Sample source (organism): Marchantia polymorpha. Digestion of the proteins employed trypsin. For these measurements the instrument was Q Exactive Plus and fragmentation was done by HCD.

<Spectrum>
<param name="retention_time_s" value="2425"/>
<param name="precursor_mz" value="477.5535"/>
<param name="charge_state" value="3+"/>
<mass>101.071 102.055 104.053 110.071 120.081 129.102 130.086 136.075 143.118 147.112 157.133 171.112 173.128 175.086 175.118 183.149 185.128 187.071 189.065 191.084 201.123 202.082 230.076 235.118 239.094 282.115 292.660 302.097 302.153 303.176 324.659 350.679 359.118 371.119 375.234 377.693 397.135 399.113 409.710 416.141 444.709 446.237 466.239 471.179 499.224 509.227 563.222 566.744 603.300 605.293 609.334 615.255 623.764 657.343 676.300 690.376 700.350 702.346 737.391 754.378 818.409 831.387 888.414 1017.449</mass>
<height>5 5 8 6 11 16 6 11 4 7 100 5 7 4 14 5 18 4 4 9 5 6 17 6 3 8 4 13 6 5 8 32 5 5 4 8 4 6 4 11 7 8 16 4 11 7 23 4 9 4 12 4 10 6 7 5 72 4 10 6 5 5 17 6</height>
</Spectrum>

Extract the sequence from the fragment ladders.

For precursor m/z 477.5535 and charge 3+: neutral mass 1429.639 Da.

y ladder (C-terminus first), start = water + proton (19.018):
y1 175.118: +156.100 = R
y2 303.176: +128.058 = Q
y3 466.239: +163.063 = Y
y4 603.300: +137.061 = H
y5 700.350: +97.050 = P
y6 831.387: +131.037 = M
y7 888.414: +57.027 = G
y8 1017.449: +129.035 = E
MH+ - last y ion: 413.20 = an unresolved gap

Reading, N- to C-terminus: (413.20 Da)EGMPHYQR (unresolved stretches are given as masses).

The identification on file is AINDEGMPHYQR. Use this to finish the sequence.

413.20 = AIND (calculated 413.191)
Total: 1429.641 Da calculated, 1429.639 Da from the precursor.

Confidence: 99%
Annotation: 101.071 = imm. Q; 102.055 = imm. E; 104.053 = imm. M; 110.071 = imm. H; 136.075 = imm. Y; 157.133 = a2; 175.118 = y1; 185.128 = b2; 187.071 = int. EG; 202.082 = int. ND-CO; 230.076 = int. ND; 235.118 = int. PH; 302.097 = int. DEG; 302.153 = y4²⁺; 303.176 = y2; 350.679 = y5²⁺; 359.118 = int. NDE; 416.141 = int. NDEG; 444.709 = y7²⁺; 466.239 = y3; 509.227 = y8²⁺; 566.744 = y9²⁺; 603.300 = y4; 615.255 = y10-NH3²⁺; 623.764 = y10²⁺; 700.350 = y5; 831.387 = y6; 888.414 = y7; 1017.449 = y8